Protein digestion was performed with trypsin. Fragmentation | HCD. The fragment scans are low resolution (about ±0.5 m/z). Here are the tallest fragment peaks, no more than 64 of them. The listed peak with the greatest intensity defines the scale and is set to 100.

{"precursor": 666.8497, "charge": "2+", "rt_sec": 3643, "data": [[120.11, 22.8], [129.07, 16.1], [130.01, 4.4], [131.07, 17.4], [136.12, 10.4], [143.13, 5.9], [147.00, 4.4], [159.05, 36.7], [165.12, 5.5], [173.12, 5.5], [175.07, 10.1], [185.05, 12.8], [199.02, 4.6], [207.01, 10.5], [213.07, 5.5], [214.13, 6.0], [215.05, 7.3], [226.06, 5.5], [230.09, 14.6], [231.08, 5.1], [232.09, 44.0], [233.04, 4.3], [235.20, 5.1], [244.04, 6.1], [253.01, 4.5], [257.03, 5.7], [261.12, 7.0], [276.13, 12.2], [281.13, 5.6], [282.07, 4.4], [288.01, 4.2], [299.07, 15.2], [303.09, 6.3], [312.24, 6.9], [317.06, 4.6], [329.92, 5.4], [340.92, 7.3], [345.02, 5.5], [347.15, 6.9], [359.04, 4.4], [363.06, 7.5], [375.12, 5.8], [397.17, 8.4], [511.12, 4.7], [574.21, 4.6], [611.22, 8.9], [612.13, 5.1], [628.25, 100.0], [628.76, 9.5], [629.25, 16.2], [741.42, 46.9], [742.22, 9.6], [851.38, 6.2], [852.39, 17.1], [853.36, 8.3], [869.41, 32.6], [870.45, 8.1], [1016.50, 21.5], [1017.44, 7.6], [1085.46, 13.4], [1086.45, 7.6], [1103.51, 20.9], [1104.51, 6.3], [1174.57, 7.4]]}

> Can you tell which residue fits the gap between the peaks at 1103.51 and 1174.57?
The gap amounts to 71.06; the matching residue is alanine (A) at residue mass 71.04.

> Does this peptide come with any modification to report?
No modifications to list.

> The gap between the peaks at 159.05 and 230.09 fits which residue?
For a gap of 71.04, the match is alanine (A), with residue mass 71.04.

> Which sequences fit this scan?
SAASFQLPALDGR
Match probability: 0.99
Next best: none close

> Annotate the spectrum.
120.11 imm. F; 131.07 a2; 159.05 b2; 175.07 y1; 213.07 b3-NH3; 214.13 y2-H2O; 215.05 y2-NH3; 230.09 b3; 232.09 y2; 299.07 b4-H2O; 317.06 b4; 347.15 y3; 574.21 b6-H2O; 611.22 y6-NH3; 628.25 y6; 741.42 y7; 851.38 y8-H2O; 852.39 y8-NH3; 853.36 y8-NH3 M+1; 869.41 y8; 870.45 y8 M+1; 1016.50 y9; 1017.44 y9 M+1; 1085.46 y10-H2O; 1103.51 y10; 1104.51 y10 M+1; 1174.57 y11